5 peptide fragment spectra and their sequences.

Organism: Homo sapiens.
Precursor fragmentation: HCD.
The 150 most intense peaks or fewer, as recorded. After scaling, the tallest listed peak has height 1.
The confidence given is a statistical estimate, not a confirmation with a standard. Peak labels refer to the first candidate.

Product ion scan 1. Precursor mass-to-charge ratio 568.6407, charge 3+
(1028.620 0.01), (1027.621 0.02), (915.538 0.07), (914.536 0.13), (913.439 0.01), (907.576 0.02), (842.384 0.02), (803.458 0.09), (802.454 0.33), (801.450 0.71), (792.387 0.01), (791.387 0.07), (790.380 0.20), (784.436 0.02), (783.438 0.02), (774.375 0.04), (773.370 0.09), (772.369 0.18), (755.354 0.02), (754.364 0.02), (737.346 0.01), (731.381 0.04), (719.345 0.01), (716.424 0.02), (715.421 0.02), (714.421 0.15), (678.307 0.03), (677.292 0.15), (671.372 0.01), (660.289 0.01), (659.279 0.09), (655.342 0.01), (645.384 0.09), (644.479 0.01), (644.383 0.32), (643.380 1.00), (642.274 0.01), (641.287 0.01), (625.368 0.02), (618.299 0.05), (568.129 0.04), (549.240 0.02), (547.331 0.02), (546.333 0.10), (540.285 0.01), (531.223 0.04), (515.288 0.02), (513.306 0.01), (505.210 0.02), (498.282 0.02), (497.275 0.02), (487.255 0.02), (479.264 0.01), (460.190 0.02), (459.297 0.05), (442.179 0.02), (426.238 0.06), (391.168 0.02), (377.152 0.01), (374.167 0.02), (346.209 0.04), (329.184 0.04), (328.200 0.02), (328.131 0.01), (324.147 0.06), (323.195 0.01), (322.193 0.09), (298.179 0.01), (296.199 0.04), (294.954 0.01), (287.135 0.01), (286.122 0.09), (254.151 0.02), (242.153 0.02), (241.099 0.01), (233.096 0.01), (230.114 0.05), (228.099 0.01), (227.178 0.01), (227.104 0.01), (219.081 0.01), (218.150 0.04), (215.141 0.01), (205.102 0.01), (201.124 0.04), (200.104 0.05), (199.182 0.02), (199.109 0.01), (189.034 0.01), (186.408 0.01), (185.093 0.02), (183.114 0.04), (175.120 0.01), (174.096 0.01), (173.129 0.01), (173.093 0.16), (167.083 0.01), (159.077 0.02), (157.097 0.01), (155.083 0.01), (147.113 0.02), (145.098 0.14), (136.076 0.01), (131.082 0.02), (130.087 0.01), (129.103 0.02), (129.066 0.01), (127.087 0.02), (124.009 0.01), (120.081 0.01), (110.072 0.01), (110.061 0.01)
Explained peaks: {"147.113": "y1", "218.150": "y2", "346.209": "y3", "459.297": "y4", "546.333": "y5", "643.380": "y6", "322.193": "y6 2+", "714.421": "y7", "801.450": "y8", "914.536": "y9", "1027.621": "y10", "173.093": "b2", "391.168": "b4", "549.240": "b6", "677.292": "b7", "790.380": "b8", "129.103": "y1-H2O", "130.087": "y1-NH3", "201.124": "y2-NH3", "328.200": "y3-H2O", "329.184": "y3-NH3", "625.368": "y6-H2O", "783.438": "y8-H2O", "784.436": "y8-NH3", "155.083": "b2-H2O", "286.122": "b3-H2O", "460.190": "b5-H2O", "531.223": "b6-H2O", "659.279": "b7-H2O", "772.369": "b8-H2O", "145.098": "a2", "131.082": "int(SA-CO)", "157.097": "int(PS-CO)", "159.077": "int(SA)", "167.083": "int(PS-H2O)", "185.093": "int(PS)", "199.182": "int(LI-CO)", "200.104": "int(AQ)", "205.102": "int(TM-CO)", "219.081": "int(MS)", "227.178": "int(LI)", "233.096": "int(TM)", "242.153": "int(QL)", "287.135": "int(SAQ)", "298.179": "int(PSL)", "374.167": "int(SSAQ)", "377.152": "int(MSSA)", "426.238": "int(PSLQ)", "497.275": "int(PSLQA)", "174.096": "b2 13C", "547.331": "y5 13C", "644.383": "y6 13C", "645.384": "y6 13C2", "715.421": "y7 13C", "773.370": "b8-H2O 13C", "774.375": "b8-H2O 13C2", "791.387": "b8 13C", "792.387": "b8 13C2", "802.454": "y8 13C", "803.458": "y8 13C2", "915.538": "y9 13C", "1028.620": "y10 13C"}
Peptide call: ATMSSAQLISAPSLQAK, probability 0.99

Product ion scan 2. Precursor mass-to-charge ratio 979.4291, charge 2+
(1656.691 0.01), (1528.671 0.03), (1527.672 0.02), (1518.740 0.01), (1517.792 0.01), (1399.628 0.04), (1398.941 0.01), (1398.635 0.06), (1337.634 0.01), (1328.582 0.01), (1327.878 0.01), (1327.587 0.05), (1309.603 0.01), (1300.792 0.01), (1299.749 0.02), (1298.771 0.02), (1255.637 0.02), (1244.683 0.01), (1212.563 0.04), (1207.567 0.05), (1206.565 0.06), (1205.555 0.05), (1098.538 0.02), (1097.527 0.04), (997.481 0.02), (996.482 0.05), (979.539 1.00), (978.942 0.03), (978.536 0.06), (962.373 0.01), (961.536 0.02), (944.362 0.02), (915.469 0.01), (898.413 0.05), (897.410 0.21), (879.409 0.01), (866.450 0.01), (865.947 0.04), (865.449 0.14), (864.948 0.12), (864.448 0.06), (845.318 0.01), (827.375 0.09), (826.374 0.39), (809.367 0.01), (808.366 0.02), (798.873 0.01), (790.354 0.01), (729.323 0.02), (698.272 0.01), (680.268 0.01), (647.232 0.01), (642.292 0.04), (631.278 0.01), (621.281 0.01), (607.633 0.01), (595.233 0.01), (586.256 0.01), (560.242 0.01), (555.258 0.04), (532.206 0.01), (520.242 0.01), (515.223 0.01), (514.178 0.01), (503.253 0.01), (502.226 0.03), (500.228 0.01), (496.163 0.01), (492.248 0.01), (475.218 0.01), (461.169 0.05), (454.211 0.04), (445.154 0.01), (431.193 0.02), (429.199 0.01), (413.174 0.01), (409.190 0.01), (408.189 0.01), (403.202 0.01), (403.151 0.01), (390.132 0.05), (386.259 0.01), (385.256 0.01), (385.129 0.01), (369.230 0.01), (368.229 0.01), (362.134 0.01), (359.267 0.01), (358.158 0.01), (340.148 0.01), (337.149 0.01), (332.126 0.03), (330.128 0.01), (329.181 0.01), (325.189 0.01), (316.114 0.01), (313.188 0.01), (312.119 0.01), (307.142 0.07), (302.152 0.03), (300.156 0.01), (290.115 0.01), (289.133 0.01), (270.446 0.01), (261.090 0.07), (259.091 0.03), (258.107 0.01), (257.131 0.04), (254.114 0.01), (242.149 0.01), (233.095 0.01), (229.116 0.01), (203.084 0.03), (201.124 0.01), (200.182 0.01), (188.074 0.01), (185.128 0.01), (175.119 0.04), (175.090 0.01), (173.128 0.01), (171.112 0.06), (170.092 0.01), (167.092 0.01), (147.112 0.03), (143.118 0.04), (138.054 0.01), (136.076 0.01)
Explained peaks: {"147.112": "y1", "307.142": "y2", "454.211": "y3", "555.258": "y4", "642.292": "y5", "729.323": "y6", "826.374": "y7", "897.410": "y8", "996.482": "y9", "1097.527": "y10", "1212.563": "y11", "1327.587": "y12", "1398.635": "y13", "1527.672": "y14", "1656.691": "y15", "171.112": "b2", "302.152": "b3", "431.193": "b4", "560.242": "b5", "631.278": "b6", "962.373": "b9", "289.133": "y2-H2O", "290.115": "y2-NH3", "808.366": "y7-H2O", "879.409": "y8-H2O", "944.362": "b9-H2O", "143.118": "a2", "403.202": "a4", "173.128": "int(TV-CO)", "175.090": "int(AM-CO)", "201.124": "int(TV)", "203.084": "int(AM)", "233.095": "int(ME-CO)", "259.091": "int(EE)", "261.090": "int(ME)", "312.119": "int(EEA-H2O)", "316.114": "int(EAD)", "330.128": "int(EEA)", "332.126": "int(AME)", "390.132": "int(MEE)", "445.154": "int(EEAD)", "461.169": "int(AMEE)", "520.242": "int(PSSTF)", "680.268": "int(PSSTFC[Carbamidomethyl])", "809.367": "y7-H2O 13C", "827.375": "y7 13C", "898.413": "y8 13C", "997.481": "y9 13C", "1098.538": "y10 13C", "1328.582": "y12 13C", "1399.628": "y13 13C", "1528.671": "y14 13C"}
Peptide call: VAMEEADDTVAPSSTFC[Carbamidomethyl]K, probability 0.99

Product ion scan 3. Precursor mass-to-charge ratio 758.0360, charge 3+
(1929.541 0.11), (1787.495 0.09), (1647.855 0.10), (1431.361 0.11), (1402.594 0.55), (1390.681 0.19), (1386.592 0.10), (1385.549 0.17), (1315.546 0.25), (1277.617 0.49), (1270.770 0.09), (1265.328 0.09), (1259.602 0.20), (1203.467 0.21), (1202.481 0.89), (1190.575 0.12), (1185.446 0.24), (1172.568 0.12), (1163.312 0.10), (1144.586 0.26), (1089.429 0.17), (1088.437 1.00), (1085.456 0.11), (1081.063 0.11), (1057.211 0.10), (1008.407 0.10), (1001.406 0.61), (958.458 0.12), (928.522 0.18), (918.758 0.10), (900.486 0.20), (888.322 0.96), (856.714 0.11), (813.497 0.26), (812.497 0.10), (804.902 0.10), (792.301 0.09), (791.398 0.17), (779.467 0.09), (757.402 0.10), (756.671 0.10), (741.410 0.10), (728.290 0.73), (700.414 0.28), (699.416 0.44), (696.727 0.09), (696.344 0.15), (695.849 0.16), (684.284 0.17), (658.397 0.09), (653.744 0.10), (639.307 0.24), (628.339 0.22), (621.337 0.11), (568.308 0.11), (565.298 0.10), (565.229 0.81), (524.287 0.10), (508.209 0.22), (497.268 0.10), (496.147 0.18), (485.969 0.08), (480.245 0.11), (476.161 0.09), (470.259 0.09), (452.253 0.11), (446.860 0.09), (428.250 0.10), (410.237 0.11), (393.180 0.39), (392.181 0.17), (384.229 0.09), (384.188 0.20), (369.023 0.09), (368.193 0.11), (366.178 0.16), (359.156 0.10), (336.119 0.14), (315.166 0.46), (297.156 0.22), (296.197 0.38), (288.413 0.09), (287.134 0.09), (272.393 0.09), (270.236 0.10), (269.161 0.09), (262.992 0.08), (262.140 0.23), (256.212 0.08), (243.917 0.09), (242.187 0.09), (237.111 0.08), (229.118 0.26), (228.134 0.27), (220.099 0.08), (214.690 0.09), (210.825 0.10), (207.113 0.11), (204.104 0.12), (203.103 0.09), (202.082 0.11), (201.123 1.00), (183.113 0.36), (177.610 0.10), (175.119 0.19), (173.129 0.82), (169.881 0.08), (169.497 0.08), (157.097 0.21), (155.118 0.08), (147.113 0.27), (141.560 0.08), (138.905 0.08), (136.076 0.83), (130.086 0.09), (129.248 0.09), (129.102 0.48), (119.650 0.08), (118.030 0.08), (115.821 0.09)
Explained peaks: {"147.113": "y1", "262.140": "y2", "393.180": "y3", "508.209": "y4", "565.229": "y5", "728.290": "y6", "888.322": "y7", "1001.406": "y8", "1088.437": "y9", "1202.481": "y10", "1402.594": "y12", "315.166": "b4 2+", "129.102": "y1-H2O", "130.086": "y1-NH3", "1185.446": "y10-NH3", "470.259": "b7-H2O 2+", "336.119": "int(YGD)", "428.250": "int(ISLN)", "496.147": "int(C[Carbamidomethyl]YGD)", "136.076": "immonium Y"}
Peptide call: [Acetyl]-WRPFKISLNSLC[Carbamidomethyl]YGDMDK, probability 0.98

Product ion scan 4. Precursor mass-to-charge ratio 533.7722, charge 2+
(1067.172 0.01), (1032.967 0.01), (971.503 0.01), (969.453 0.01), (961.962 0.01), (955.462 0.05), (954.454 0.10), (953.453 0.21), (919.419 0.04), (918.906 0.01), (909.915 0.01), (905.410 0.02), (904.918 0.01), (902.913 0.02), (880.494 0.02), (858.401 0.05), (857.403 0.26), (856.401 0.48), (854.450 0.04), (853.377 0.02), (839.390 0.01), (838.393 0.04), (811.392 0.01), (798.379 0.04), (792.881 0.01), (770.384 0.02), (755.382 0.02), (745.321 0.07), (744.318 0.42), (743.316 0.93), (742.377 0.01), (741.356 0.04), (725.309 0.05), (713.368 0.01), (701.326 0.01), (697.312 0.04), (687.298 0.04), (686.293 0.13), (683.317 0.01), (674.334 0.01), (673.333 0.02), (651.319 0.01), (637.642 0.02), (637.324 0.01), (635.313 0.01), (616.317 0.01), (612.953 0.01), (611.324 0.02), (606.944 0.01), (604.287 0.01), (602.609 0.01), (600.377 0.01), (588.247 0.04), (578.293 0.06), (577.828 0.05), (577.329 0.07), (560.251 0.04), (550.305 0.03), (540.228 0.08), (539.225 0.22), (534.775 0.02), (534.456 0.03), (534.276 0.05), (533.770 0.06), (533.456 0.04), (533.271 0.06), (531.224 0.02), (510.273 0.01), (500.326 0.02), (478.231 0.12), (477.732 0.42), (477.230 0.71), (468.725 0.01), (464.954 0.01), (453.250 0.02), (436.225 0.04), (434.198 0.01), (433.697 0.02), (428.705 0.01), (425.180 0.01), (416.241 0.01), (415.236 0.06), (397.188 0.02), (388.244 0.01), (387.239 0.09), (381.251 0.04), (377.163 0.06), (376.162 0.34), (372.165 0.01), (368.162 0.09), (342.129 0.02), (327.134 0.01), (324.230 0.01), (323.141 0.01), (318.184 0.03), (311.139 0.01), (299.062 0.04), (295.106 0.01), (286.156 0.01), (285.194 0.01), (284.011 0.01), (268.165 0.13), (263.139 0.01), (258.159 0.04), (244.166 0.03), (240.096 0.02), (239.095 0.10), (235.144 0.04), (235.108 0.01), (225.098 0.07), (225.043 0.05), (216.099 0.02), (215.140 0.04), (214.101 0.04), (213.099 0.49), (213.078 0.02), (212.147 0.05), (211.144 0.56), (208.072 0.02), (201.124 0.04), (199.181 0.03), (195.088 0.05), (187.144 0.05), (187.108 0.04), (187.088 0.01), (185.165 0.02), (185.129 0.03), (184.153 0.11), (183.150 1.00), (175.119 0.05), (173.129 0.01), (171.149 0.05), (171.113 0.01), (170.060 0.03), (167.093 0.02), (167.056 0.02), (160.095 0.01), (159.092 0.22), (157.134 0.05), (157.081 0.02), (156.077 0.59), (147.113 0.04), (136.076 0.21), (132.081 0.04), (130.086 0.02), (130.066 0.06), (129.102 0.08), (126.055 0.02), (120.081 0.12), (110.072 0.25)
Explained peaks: {"156.077": "y1", "213.099": "y2", "376.162": "y3", "539.225": "y4", "686.293": "y5", "743.316": "y6", "372.165": "y6 2+", "856.401": "y7", "428.705": "y7 2+", "953.453": "y8", "477.230": "y8 2+", "211.144": "b2", "324.230": "b3", "381.251": "b4", "854.450": "b7", "195.088": "y2-H2O", "183.150": "a2", "533.770": "prec 2+", "171.113": "int(LG)", "268.165": "int(PLG)", "311.139": "int(FY)", "318.184": "int(LGF)", "327.134": "int(YY)", "368.162": "int(GFY)", "415.236": "int(PLGF)", "531.224": "int(GFYY)", "110.072": "immonium H", "120.081": "immonium F", "136.076": "immonium Y", "157.081": "y1 13C", "184.153": "a2 13C", "212.147": "b2 13C", "214.101": "y2 13C", "377.163": "y3 13C", "416.241": "int(PLGF) 13C", "477.732": "y8 2+ 13C", "478.231": "y8 2+ 13C2", "534.276": "prec 2+ 13C", "534.775": "prec 2+ 13C2", "540.228": "y4 13C", "687.298": "y5 13C", "744.318": "y6 13C", "745.321": "y6 13C2", "857.403": "y7 13C", "858.401": "y7 13C2", "954.454": "y8 13C", "955.462": "y8 13C2"}
Peptide call: IPLGFYYGH, probability 0.99

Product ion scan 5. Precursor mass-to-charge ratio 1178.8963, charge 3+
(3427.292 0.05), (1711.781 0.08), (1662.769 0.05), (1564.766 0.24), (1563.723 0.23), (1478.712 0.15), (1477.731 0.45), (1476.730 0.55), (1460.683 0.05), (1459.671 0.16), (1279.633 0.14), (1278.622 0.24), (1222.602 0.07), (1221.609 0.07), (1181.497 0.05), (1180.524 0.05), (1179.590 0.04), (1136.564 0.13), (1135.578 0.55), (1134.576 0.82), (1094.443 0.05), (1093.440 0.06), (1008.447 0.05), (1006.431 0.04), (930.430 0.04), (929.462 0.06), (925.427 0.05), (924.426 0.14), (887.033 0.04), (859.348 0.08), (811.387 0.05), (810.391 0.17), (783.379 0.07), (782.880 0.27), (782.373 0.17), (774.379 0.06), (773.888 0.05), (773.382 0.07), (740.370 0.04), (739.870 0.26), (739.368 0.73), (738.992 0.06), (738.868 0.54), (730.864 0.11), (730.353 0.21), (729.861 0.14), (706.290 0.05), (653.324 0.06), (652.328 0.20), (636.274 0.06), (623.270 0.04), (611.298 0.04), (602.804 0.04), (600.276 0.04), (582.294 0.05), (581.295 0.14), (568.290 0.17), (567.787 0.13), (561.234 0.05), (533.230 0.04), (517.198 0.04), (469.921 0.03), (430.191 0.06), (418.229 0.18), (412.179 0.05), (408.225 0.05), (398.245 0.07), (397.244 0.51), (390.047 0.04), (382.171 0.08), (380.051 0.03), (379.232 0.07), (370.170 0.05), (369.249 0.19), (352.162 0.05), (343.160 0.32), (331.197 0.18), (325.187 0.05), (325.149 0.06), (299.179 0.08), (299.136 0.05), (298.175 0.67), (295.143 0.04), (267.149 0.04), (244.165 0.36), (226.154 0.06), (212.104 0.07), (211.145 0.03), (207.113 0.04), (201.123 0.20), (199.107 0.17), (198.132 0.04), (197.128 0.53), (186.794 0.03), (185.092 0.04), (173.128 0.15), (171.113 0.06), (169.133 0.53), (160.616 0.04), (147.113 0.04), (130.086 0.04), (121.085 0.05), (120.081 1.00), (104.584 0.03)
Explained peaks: {"147.113": "y1", "244.165": "y2", "331.197": "y3", "418.229": "y4", "581.295": "y5", "652.328": "y6", "810.391": "y8", "1134.576": "y11", "567.787": "y11 2+", "1221.609": "y12", "1278.622": "y13", "1476.730": "y15", "738.868": "y15 2+", "201.123": "b2", "298.175": "b3", "397.244": "b4", "929.462": "b9", "130.086": "y1-NH3", "226.154": "y2-H2O", "729.861": "y15-H2O 2+", "730.353": "y15-NH3 2+", "773.382": "y16-H2O 2+", "379.232": "b4-H2O", "173.128": "a2", "369.249": "a4", "169.133": "int(PV-CO)", "171.113": "int(PT-CO)", "185.092": "int(SP)", "197.128": "int(PV)", "199.107": "int(PT)", "211.145": "int(LP)", "212.104": "int(PN)", "267.149": "int(FF-CO)", "295.143": "int(FF)", "299.136": "int(PNS)", "325.187": "int(PLN)", "343.160": "int(SPTG)", "370.170": "int(PNSA)", "408.225": "int(PVPN)", "533.230": "int(PNSAY)", "120.081": "immonium F", "121.085": "immonium F 13C", "198.132": "int(PV) 13C", "299.179": "b3 13C", "398.245": "b4 13C", "568.290": "y11 2+ 13C", "582.294": "y5 13C", "739.368": "y15 2+ 13C", "739.870": "y15 2+ 13C2", "740.370": "y15 2+ 13C3", "773.888": "y16-H2O 2+ 13C", "1135.578": "y11 13C", "1279.633": "y13 13C", "1477.731": "y15 13C"}
Peptide call: SLPVPNSAYGGPDFSSTFFSPTGSPLNSAAYSSPK, probability 0.98